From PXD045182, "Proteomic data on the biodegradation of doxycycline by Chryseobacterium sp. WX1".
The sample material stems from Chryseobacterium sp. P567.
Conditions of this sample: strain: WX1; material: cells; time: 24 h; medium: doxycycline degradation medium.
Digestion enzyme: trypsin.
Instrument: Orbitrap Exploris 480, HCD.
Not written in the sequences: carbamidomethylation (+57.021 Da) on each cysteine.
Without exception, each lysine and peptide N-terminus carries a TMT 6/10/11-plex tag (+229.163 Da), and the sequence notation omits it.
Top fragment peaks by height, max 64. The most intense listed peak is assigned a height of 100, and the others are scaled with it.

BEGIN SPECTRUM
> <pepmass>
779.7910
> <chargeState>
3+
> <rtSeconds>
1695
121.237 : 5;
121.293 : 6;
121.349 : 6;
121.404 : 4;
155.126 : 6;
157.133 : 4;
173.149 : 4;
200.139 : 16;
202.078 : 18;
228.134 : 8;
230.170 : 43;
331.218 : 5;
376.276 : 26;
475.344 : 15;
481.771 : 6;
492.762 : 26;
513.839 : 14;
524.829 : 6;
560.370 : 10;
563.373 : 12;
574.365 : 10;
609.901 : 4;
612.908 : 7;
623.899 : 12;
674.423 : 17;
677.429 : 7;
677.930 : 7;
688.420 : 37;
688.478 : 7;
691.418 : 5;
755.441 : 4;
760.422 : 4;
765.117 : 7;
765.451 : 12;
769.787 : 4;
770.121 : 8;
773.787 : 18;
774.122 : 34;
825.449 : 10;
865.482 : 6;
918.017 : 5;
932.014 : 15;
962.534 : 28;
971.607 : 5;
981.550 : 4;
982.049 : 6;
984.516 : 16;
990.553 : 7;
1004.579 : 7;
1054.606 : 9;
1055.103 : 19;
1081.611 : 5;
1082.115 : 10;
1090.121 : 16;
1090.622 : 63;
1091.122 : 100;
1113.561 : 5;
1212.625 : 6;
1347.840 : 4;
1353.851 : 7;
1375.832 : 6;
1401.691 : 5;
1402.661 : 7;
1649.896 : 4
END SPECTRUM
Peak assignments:
y1: 376.276
y2: 475.344
y4: 691.418
y6: 865.482
y7: 962.534
y7(2+): 481.771
y8: 1113.561
y9: 1212.625
y13: 1649.896
y13(2+): 825.449
b1: 331.218
b2: 688.478
b5(2+): 513.839
b6(2+): 563.373
b7(2+): 612.908
b8: 1375.832
b8(2+): 688.420
b13(2+): 932.014
b14(2+): 981.550
a8: 1347.840
parent-H2O(3+): 773.787
parent-NH3(3+): 774.122
whole tag: 230.170
b14(2+) M+1: 982.049
Proposed peptide: TKPLQVVEPSSSEVK and a sodium ion in place of a proton (+21.982 Da), position not fixed by the fragments
Est. probability: 90%
Competing matches: n/a